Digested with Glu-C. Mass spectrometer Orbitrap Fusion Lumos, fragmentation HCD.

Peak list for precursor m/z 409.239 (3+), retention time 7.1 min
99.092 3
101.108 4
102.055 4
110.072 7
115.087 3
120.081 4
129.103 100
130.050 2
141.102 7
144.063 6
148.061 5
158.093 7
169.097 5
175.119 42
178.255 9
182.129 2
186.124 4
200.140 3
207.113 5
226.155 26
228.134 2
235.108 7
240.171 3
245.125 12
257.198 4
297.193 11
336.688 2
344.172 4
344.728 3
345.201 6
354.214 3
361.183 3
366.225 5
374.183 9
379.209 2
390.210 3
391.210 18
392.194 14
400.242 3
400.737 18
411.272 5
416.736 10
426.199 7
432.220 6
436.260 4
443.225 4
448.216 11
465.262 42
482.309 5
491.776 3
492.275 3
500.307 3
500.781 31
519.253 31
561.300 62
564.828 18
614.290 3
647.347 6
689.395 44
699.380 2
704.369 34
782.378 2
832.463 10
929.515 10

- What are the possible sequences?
  PKAPKGKSAGRE, secure, 99%

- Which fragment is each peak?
  101.11 immonium K | 102.06 immonium E | 130.05 y1-H2O+ | 148.06 y1+ | 226.16 b2+ | 297.19 b3+ | 344.17 y7-NH3++ | 354.21 internal APKG | 361.18 y3+ | 411.27 internal PKGK | 416.74 y8++ | 432.22 y4+ | 465.26 y9++ | 491.78 y10-H2O++ | 492.28 y10-H2O++ isotope | 500.78 y10++ | 519.25 y5+ | 564.83 y11++ | 647.35 y6+ | 704.37 y7+ | 832.46 y8+ | 929.52 y9+

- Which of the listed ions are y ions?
  y1, y3, y4, y5, y6, y7, y8, y9, y10 and y11.

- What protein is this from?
  Translation machinery-associated protein 16 (TMA16, Q96EY4), residues 2 to 13.

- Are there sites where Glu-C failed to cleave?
  It has none.

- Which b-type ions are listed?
  b2 and b3.